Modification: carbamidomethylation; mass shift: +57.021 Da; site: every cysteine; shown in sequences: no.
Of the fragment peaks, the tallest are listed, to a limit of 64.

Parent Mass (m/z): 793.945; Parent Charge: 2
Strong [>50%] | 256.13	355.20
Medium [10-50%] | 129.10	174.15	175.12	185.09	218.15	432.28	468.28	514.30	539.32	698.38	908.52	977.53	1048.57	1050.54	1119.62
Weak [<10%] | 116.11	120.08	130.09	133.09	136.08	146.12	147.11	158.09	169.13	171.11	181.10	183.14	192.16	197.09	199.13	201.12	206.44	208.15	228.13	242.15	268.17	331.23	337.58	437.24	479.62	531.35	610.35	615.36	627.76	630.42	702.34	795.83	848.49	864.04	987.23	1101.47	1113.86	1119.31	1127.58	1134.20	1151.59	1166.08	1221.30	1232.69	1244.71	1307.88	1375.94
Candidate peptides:
- (ac)-AAAVLAAESMVVTLAK: 0.99
Chemical formula: C70H123N17O22S
Theoretical neutral mass: 1585.8749 Da
Intensity explained: 61%
From protein: Protein disulfide-isomerase A2 (PDIA2, Q13087)
Precursor neutral mass: 1585.875 Da
Order not shown by the fragments: A1-A2, S9-M10
Ion assignments:
129.10  y1-18
130.09  y1-17
147.11  y1
171.11  int. AV
185.09  b2
201.12  y2-17
218.15  y2
228.13  a3
242.15  int. AAV
256.13  b3
331.23  y3
355.20  b4
432.28  y4
468.28  b5
531.35  y5
539.32  b6
610.35  b7
630.42  y6
848.49  y8
977.53  y9
1048.57  y10
1119.62  y11
1232.69  y12

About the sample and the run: Taxonomy: Homo sapiens. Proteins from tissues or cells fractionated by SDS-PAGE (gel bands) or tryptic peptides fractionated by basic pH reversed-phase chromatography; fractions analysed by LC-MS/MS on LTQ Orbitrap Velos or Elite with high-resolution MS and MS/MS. Sample conditions: clinical group: histologically normal; time: adult; material: pancreas; extract: basic reversed-phase peptide fractionation; method: basic reversed-phase fractionation, LTQ Orbitrap Elite; fraction: 22. The digestion used trypsin. The spectra were recorded with HCD fragmentation.